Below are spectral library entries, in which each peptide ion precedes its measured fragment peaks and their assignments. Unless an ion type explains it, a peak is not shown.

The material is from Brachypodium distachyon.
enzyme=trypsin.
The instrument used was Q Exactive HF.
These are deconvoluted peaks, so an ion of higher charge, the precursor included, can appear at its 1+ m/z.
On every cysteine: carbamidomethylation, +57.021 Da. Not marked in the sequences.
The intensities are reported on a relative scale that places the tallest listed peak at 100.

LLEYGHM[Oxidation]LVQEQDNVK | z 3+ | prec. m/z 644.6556
110.07(12%) "H immonium"
129.10(21%) "y1-H2O"
130.09(9%) "y1-NH3"
136.08(13%) "Y immonium"
147.11(19%) "y1"
195.09(3%) "int. GH"
199.18(100%) "a2"
227.18(36%) "b2"
229.12(3%) "y4-H2O^2"
246.18(5%) "y2"
360.22(9%) "y3"
475.25(8%) "y4"
603.31(6%) "y5"
732.35(14%) "y6"
788.87(5%) "y13^2"
842.40(4%) "b7-H2O"
843.38(14%) "y7-NH3"
860.40(31%) "b7"
959.47(18%) "y8"
1072.55(16%) "b9"
1687.77(9%) "y14-H2O"
ID confidence: confident, 99%

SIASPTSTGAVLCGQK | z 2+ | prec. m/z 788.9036
129.10(53%) "y1-H2O"
130.09(5%) "y1-NH3"
147.11(18%) "y1"
157.10(4%) "int. SP-CO"
159.08(28%) "int. AS"
171.11(12%) "int. AV"
173.13(100%) "a2"
185.09(8%) "int. SP"
199.11(15%) "int. PT"
201.12(95%) "b2"
228.13(8%) "int. GAV"
244.17(28%) "a3"
254.15(6%) "b3-H2O"
272.16(57%) "b3"
332.19(13%) "y3"
341.18(10%) "b4-H2O"
359.19(14%) "b4"
492.22(30%) "y4"
605.31(28%) "y5"
704.37(11%) "y6"
775.41(10%) "y7"
832.43(38%) "y8"
933.48(26%) "y9"
1020.51(45%) "y10"
1121.55(24%) "y11"
1201.60(4%) "y12-NH3"
1218.62(57%) "y12"
1305.63(18%) "y13"
1376.67(6%) "y14"
ID confidence: confident, 99%

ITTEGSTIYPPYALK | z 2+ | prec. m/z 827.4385
129.10(17%) "y1-H2O"
130.09(6%) "y1-NH3"
136.08(7%) "Y immonium"
147.11(13%) "y1"
157.13(8%) "int. AL-CO"
185.09(8%) "int. TT-H2O"
185.13(5%) "int. AL"
187.14(13%) "a2"
197.13(11%) "b2-H2O"
203.10(8%) "int. TT"
215.14(11%) "b2"
231.10(9%) "int. TE"
260.20(6%) "y2"
270.11(3%) "int. TEG-H2O"
288.12(6%) "int. TEG"
298.18(12%) "b3-H2O"
331.23(4%) "y3"
358.18(3%) "int. YPP"
429.21(6%) "int. PPYA"
542.29(7%) "int. PPYAL"
571.27(5%) "b6-H2O"
591.35(7%) "y5"
672.32(3%) "b7-H2O"
688.40(100%) "y6"
851.47(46%) "y7"
964.55(9%) "y8"
1065.59(11%) "y9"
1152.62(9%) "y10"
1209.65(20%) "y11"
ID confidence: confident, 99%